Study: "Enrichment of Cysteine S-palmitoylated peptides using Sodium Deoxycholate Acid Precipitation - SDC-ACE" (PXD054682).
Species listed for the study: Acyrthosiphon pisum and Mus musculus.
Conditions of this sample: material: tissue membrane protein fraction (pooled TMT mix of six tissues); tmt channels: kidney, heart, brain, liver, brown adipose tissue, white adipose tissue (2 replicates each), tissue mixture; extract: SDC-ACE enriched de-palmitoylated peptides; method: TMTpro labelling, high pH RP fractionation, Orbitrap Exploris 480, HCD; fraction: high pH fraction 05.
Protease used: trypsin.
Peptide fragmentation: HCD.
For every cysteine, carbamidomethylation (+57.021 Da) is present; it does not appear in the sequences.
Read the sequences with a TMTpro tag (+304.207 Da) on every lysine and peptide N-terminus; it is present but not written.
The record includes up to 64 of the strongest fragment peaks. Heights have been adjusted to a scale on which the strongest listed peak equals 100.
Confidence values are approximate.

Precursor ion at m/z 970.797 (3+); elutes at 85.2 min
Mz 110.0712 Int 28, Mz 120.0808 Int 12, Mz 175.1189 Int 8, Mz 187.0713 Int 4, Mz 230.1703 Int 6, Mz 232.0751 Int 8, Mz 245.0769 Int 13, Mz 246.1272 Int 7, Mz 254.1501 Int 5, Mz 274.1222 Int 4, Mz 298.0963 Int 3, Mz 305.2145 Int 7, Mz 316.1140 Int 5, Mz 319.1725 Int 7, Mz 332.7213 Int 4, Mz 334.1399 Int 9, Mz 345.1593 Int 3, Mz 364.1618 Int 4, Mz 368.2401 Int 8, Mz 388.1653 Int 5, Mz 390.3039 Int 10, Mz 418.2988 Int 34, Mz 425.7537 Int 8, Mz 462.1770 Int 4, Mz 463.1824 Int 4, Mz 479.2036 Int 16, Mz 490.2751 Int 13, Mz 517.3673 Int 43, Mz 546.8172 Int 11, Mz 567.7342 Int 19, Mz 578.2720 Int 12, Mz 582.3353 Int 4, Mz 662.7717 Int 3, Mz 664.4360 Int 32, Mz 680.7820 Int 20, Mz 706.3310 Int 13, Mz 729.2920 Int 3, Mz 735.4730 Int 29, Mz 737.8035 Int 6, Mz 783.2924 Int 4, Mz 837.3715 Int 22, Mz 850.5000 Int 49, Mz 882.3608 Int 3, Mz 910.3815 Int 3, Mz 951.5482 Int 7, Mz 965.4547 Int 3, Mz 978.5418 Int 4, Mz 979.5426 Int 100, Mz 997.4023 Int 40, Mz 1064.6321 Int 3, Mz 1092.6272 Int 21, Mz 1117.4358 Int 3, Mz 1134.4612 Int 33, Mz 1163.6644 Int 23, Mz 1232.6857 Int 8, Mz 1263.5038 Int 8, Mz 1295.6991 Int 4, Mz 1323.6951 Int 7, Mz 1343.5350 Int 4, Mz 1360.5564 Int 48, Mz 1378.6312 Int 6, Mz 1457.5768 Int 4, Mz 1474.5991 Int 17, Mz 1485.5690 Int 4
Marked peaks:
y1 +R	175.1189
y3 +GS	319.1725
y4 +C	479.2036
y5 +V	578.2720
y6 +Q	706.3310
y7 +M	837.3715
y8 +C	997.4023
y9 +H	1134.4612
y9 2+	567.7342
y10 +E	1263.5038
y11 +P	1360.5564
y11 2+	680.7820
y12 +N	1474.5991
y12 2+	737.8035
b1 +I	418.2988
b2 +V	517.3673
b3 +F	664.4360
b4 +A	735.4730
b5 +D	850.5000
b6 +E	979.5426
b7 +I	1092.6272
b8 +A	1163.6644
b9 +C	1323.6951
y4-NH3	462.1770
y6-NH3 2+	345.1593
y9-NH3	1117.4358
y11-NH3	1343.5350
y12-NH3	1457.5768
y12-NH3 2+	729.2920
a1	390.3039
a6	951.5482
a7	1064.6321
a9	1295.6991
AD internal	187.0713
AC internal	232.0751
DE internal	245.0769
CI-CO internal	246.1272
CI internal	274.1222
HC internal	298.0963
ADE internal	316.1140
FAD internal	334.1399
PEH internal	364.1618
CIN internal	388.1653
FADE internal	463.1824
PEHCMQ internal	783.2924
immonium H	110.0712
immonium F	120.0808
cleaved tag	305.2145
Best candidate: IVFADEIACINPEHCMQVCGSR
Match probability: 0.99
Calculated monoisotopic mass: 2909.3617 Da
Bond coverage: 20 of 21
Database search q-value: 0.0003
Observed mass: 2909.369 Da
Order not fixed by the main ion series: G20-S21